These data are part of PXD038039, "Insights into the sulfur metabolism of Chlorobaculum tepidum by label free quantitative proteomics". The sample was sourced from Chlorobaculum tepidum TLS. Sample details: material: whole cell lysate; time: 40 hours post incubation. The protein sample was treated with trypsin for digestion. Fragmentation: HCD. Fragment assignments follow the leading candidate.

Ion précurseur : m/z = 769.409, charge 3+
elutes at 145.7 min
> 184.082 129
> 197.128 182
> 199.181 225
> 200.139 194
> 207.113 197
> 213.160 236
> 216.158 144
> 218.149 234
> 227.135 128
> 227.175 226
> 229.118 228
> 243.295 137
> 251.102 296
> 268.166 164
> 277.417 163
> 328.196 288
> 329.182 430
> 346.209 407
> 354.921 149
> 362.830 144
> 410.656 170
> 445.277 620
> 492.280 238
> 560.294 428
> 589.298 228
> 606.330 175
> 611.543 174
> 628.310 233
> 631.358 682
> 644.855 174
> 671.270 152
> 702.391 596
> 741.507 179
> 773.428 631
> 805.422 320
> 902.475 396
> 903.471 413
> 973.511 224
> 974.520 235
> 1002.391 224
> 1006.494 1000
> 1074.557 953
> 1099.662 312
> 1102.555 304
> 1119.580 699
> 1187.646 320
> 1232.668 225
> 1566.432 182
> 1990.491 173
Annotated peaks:
ion	m/z
y2 +AK	218.15
y3 +Q	346.21
y4 +V	445.28
y5 +W	631.36
y6 +A	702.39
y7 +A	773.43
y8 +E	902.48
y9 +A	973.51
y10 +T	1074.56
y11 +L	1187.65
b4	492.28
b5 +N	606.33
b7 +AQ	805.42
b9 +SN	1006.49
b10 +L	1119.58
b10(2+)	560.29
b11 +L	1232.67
y2-18	200.14
y3-18	328.20
y3-17	329.18
b5-17	589.30
b10-17	1102.56
internal-LL-28	199.18
internal-LL	227.18
internal-SY	251.10
y8 13C	903.47
y9 13C	974.52
First choice: KSYLNAQSNLLTAEAAWVQAK, 99%
Modified residues: none
Elemental formula: C103H164N28O32
Explained intensity: 73%
Cleavages seen: 14 of 20
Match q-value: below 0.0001
From protein: FusA/NodT family protein (CT0376, Q8KFF1)
Residues: 409-429
Neutral mass: 2305.205 Da